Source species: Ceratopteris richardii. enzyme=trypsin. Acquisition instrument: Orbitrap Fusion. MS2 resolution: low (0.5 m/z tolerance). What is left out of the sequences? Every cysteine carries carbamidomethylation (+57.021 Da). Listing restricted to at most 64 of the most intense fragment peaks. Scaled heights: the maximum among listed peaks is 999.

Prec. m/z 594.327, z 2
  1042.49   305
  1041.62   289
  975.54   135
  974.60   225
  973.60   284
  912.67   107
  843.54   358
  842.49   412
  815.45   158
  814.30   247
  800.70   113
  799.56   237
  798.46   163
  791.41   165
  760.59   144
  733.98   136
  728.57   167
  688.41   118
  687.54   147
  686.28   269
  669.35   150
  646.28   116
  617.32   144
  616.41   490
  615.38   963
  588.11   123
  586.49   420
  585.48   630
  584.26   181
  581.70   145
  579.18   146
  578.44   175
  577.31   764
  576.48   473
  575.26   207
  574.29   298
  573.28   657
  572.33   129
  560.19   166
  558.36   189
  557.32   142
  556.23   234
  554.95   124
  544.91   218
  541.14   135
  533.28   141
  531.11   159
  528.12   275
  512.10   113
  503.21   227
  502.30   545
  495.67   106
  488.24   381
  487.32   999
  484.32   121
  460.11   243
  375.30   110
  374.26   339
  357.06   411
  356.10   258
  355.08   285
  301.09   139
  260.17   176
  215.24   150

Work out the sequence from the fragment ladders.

Precursor neutral mass is 1186.639 Da (m/z 594.327, charge state 2+).

y ladder from the C-terminus, baseline water + proton = 19.018:
y2 260.17: +241.15 = possibly K/Q + L/I
y3 374.26: +114.09 = N
y4 502.30: +128.04 = K/Q
y5 615.38: +113.08 = L/I
y6 728.57: +113.19 = L/I
y7 842.49: +113.92 = N
y8 973.60: +131.11 = M
Subtracting the last y ion from MH+: 214.05 = possibly D + V, or L/I + T

We read the b series from the N-terminus, starting from a proton (1.007):
b2 215.24: +214.23 = possibly D + V, or L/I + T
b4 460.11: +244.87 = possibly M + N
b5 573.28: +113.17 = L/I
b6 686.28: +113.00 = L/I
b(n) 1041.62: +355.34 = unidentified residues
End of the b ladder to MH+ - H2O: 128.02 = K/Q

The complement of y 260.17 lies 113.14 from b 1041.62: L/I

Partial sequence: [214.23]MNLL(K/Q)NL(K/Q). L is written for L/I.

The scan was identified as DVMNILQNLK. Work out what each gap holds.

214.23 = DV (calculated 214.095)
The whole peptide comes to 1186.638 Da, against 1186.639 measured.

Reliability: high, 99%
Peak assignments: [(215.24, "b2"), (260.17, "y2"), (374.26, "y3"), (375.30, "y3 isotope"), (460.11, "b4"), (484.32, "y4-H2O"), (487.32, "y8++"), (502.30, "y4"), (503.21, "y4 isotope"), (556.23, "b5-NH3"), (573.28, "b5"), (574.29, "b5 isotope"), (585.48, "p-H2O++"), (615.38, "y5"), (616.41, "y5 isotope"), (669.35, "b6-NH3"), (686.28, "b6"), (728.57, "y6"), (842.49, "y7"), (973.60, "y8"), (974.60, "y8 isotope"), (1041.62, "b9")]